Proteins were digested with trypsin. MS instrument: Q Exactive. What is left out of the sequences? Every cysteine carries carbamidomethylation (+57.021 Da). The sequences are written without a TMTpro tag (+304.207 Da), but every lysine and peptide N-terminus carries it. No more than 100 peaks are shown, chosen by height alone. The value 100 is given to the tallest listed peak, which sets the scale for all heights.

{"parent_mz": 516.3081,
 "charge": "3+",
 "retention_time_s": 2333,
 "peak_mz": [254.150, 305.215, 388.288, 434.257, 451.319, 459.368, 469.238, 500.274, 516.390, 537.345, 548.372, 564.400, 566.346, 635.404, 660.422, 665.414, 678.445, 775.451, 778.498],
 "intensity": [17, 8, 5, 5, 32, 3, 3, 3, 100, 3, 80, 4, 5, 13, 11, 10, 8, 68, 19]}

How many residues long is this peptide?
Its length is 8 residues.

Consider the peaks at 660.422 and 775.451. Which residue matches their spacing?
A residue mass of 115.027, that of aspartate (D), matches the observed gap of 115.029.

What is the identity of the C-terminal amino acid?
Residue: lysine (K).

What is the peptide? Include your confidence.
{"ELIDHSPK": "99%"}

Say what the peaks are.
intact tag: 305.215
b1: 434.257
y1: 451.319
b6^2+: 500.274
y2: 548.372
y3: 635.404
b3: 660.422
b4: 775.451

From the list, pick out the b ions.
b1, b3, b4 and b6.

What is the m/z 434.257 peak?
m/z 434.257 is due to b1, that is, the first residue (E), charge 1+.

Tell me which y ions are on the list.
y1, y2 and y3.

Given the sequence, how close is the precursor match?
The calculated m/z equals 516.3077; accordingly, the error equals +0.8 ppm.